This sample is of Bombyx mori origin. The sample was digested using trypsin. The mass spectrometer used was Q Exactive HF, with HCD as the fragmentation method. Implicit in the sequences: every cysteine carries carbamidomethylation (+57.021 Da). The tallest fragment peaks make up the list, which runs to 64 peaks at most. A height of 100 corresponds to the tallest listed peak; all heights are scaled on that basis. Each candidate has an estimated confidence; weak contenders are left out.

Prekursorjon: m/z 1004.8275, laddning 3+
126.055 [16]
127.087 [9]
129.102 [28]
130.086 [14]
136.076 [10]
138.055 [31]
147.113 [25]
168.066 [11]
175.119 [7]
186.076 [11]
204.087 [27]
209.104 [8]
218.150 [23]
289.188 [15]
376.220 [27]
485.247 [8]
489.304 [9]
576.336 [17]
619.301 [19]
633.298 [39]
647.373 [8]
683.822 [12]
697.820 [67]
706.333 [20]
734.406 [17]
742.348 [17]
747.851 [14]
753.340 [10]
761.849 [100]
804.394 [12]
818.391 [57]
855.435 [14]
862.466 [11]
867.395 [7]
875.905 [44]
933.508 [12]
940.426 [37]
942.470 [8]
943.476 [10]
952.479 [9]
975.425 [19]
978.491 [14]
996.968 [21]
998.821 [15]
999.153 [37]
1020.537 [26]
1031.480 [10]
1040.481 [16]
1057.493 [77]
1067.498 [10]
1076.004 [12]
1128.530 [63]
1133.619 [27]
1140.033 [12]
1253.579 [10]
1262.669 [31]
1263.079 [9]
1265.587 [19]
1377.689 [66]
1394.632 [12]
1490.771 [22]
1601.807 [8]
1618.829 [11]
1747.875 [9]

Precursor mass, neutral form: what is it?
In daltons, 3011.461, from (m/z − 1.00728) × 3.

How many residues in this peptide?
Length: 28 residues.

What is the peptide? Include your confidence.
RQAEQELSDAHEQLN(+0.98)ELSAQSASLSAAK (99%)

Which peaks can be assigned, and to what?
* 129.10 = y1-H2O
* 130.09 = y1-NH3
* 147.11 = y1
* 209.10 = AH internal
* 218.15 = y2
* 289.19 = y3
* 376.22 = y4
* 485.25 = b4
* 489.30 = y5
* 576.34 = y6
* 633.30 = b11++
* 647.37 = y7
* 697.82 = b12++
* 734.41 = y8
* 742.35 = b6
* 753.34 = b13-NH3++
* 761.85 = b13++
* 818.39 = b14++
* 855.44 = b7
* 862.47 = y9
* 867.40 = b15-NH3++
* 875.91 = b15++
* 933.51 = y10
* 940.43 = b16++
* 942.47 = b8
* 978.49 = y19++
* 996.97 = b17++
* 998.82 = precursor-H2O+++
* 999.15 = precursor-NH3+++
* 1020.54 = y11
* 1031.48 = b18-H2O++
* 1040.48 = b18++
* 1057.49 = b9
* 1067.50 = b19-NH3++
* 1076.00 = b19++
* 1128.53 = b10
* 1133.62 = y12
* 1140.03 = b20++
* 1253.58 = b23-H2O++
* 1262.67 = y13
* 1265.59 = b11
* 1377.69 = y14
* 1394.63 = b12
* 1490.77 = y15
* 1601.81 = y16-NH3
* 1618.83 = y16
* 1747.88 = y17